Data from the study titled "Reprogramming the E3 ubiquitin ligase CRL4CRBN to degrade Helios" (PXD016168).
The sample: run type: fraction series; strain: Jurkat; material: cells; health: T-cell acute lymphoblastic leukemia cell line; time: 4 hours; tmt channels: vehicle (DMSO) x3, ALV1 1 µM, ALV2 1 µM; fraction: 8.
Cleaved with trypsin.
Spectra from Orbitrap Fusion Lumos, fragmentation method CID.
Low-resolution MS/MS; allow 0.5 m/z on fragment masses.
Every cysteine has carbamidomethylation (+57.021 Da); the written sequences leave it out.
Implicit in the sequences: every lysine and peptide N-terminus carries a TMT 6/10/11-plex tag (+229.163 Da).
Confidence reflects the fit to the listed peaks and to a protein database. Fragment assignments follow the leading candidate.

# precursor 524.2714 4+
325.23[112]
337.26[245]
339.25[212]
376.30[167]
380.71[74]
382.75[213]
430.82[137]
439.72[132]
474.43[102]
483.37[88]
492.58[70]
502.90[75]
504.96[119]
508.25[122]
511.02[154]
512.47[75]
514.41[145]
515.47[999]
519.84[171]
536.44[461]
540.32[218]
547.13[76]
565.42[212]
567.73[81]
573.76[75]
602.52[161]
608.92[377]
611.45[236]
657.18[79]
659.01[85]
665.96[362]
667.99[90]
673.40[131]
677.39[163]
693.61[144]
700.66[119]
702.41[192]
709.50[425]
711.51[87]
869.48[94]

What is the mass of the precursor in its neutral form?
(m/z − 1.00728) × 4 = 2093.056 Da.

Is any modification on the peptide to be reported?
None.

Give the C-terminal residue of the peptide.
Lysine, i.e. K.

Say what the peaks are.
376.30 is y1; 536.44 is y2; 673.40 is y3; 337.26 is y3++; 380.71 is y4++; 565.42 is y8++; 608.92 is y9++; 665.96 is y10++; 709.50 is y11++; 540.32 is b2; 677.39 is b3; 339.25 is b3++; 382.75 is b4++; 439.72 is b5++; 483.37 is b6++; 547.13 is b8++; 611.45 is b9++; 667.99 is b10++; 711.51 is b11++; 502.90 is b7-H2O++; 602.52 is b9-H2O++; 659.01 is b10-H2O++; 702.41 is b11-H2O++; 519.84 is prec-H2O++++

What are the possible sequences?
FYHSNSGAQLSHCK (prob. 0.99)

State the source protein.
Cip1-interacting zinc finger protein (CIZ1, Q9ULV3), residues 807 to 820.

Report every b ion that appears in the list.
b2, b3, b4, b5, b6, b8, b9, b10 and b11.